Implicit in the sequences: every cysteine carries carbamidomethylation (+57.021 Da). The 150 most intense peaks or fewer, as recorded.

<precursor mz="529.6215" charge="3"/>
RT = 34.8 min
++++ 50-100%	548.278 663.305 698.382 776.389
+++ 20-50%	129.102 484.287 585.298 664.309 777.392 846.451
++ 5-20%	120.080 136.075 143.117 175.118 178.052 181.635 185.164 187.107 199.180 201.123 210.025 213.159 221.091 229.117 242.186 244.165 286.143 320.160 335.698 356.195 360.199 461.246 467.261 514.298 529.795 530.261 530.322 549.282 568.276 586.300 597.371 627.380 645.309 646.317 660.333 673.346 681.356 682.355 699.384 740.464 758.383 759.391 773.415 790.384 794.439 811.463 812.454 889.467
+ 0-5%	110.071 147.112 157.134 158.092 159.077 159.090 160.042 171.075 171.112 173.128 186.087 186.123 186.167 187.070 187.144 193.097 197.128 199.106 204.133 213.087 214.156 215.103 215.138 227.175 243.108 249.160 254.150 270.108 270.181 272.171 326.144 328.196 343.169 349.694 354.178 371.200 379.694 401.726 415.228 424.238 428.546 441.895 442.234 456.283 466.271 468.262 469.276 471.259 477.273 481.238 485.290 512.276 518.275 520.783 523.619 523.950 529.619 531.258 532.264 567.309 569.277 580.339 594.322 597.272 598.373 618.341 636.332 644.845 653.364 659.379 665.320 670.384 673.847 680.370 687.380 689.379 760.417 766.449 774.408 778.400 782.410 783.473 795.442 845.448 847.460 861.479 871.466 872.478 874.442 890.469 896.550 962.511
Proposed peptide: DVKGANLLIDSTGQR [secure, 99%]
Modified residues: none; Elemental formula: C66H115N21O24; Error: +0.2 ppm; Matched intensity: 56%; Bond coverage: 11 of 14; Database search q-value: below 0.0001; Protein match: Mitogen-activated protein kinase kinase kinase 1 (Map3k1, P53349); Location: 1350-1364; Organism: Mus musculus; Observed mass: 1585.843 Da; Order not fixed by the main ion series: D1-V2, K3-G4, G13-Q14
Interpreted peaks:
ion	m/z
y1-NH3	158.092
internal TG	159.077
y1	175.118
internal AN	186.087
internal KG	186.123
a2	187.107
internal LL-CO	199.180
internal ID-CO	201.123
b2	215.103
internal LL	227.175
internal ID	229.117
internal GAN	243.108
y3-NH3	343.169
b7++	349.694
internal GANL	356.195
y3	360.199
y7-H2O++	379.694
y4	461.246
b5	471.259
precursor-H2O+++	523.619
precursor-H2O+++ isotope	523.950
precursor+++	529.619
y5	548.278
y5 isotope	549.282
b6-NH3	568.276
b6-NH3 isotope	569.277
b6	585.298
b6 isotope	586.300
y11++	594.322
y6	663.305
y6 isotope	664.309
a7	670.384
b7-H2O	680.370
b7-NH3	681.356
b7-NH3 isotope	682.355
b7	698.382
b7 isotope	699.384
y7-H2O	758.383
y7-H2O isotope	759.391
y7	776.389
y7 isotope	777.392
y7 2nd isotope	778.400
a8	783.473
b8-NH3	794.439
b8-NH3 isotope	795.442
b8	811.463
y8-H2O	871.466
y8	889.467
y8 isotope	890.469

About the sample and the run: The sample derives from Mus musculus. Sample details: material: keratinocytes; genotype: Cre-inducible TurboID-MAP3K1 transgenic. Digestion of the proteins employed trypsin. Fragmentation by HCD; spectra measured on Orbitrap Eclipse.